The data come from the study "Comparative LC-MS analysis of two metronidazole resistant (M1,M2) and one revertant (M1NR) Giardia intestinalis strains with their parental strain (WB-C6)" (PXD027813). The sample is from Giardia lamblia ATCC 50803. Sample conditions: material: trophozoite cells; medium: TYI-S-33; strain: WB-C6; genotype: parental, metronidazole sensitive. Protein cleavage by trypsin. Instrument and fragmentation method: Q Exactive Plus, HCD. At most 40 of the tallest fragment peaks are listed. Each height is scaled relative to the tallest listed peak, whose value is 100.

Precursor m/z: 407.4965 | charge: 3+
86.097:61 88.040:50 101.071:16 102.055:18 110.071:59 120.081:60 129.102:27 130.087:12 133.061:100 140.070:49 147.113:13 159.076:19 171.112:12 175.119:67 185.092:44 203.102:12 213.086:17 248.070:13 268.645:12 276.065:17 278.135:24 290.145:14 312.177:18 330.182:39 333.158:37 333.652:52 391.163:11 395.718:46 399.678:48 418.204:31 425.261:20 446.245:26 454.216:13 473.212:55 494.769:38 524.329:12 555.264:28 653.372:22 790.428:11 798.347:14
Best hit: DC[+57.0215]FDQHQDR, probability 99%
PTMs: carbamidomethylation on C2
Molecular formula: C48H69N17O19S
Mass error: +0.0 ppm
Share of listed intensity explained: 48%
Bonds covered: 6 of 8
Organism: Giardia intestinalis
Annotated peaks:
| m/z | ion |
|---|---|
| 88.04 | a1 |
| 101.07 | immonium Q |
| 110.07 | immonium H |
| 120.08 | immonium F |
| 175.12 | y1 |
| 248.07 | a2 |
| 276.07 | b2 |
| 278.14 | y4++ |
| 290.15 | y2 |
| 333.16 | y5-H2O++ |
| 333.65 | y5-NH3++ |
| 391.16 | y6-NH3++ |
| 399.68 | y6++ |
| 418.20 | y3 |
| 473.21 | y7++ |
| 555.26 | y4 |
| 798.35 | y6 |